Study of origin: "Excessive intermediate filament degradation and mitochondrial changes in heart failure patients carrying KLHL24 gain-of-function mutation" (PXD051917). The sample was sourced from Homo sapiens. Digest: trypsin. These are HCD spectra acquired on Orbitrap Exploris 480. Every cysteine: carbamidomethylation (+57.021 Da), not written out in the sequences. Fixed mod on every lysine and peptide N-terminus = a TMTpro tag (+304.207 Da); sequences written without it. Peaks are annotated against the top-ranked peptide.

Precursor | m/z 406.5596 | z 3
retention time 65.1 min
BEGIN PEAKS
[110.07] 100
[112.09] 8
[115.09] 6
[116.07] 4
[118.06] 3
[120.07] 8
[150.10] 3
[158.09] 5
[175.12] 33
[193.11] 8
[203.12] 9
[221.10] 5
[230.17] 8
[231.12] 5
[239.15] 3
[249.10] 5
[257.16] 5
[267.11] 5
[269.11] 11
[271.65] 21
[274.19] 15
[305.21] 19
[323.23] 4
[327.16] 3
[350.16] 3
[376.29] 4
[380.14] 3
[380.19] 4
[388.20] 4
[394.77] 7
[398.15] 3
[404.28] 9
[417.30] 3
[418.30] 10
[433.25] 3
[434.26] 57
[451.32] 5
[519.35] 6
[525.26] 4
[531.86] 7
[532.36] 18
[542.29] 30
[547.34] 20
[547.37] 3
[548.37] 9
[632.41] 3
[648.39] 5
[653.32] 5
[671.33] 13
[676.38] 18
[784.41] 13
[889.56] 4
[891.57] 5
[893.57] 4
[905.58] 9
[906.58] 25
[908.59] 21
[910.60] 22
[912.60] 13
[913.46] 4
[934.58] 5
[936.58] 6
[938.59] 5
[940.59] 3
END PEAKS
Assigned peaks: 175.12 y1 +R; 274.19 y2 +V; 542.29 y4 +HM; 271.65 y4²⁺; 671.33 y5 +E; 784.41 y6 +L; 434.26 b1 +E; 547.34 b2 +L; 676.38 b3 +E; 158.09 y1-NH3; 257.16 y2-NH3; 388.20 y3-NH3; 525.26 y4-NH3; 653.32 y5-H2O; 327.16 y5-H2O²⁺; 519.35 a2; 648.39 a3; 203.12 int. MV-CO; 231.12 int. MV; 249.10 int. EH-H2O; 267.11 int. EH; 269.11 int. HM; 380.14 int. EHM-H2O; 380.19 int. LEH; 398.15 int. EHM; 110.07 Imm-H; 112.09 Imm-R-NH3; 305.21 cleaved tag
First choice: ELEHMVR
Confidence: almost certain, 99%
Intensity explained: 62%
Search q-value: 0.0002
Protein match: D-aminoacyl-tRNA deacylase 1 (DTD1, Q8TEA8)
Protein positions: 41-47
Taxon: Homo sapiens
Precursor neutral mass: 1216.657 Da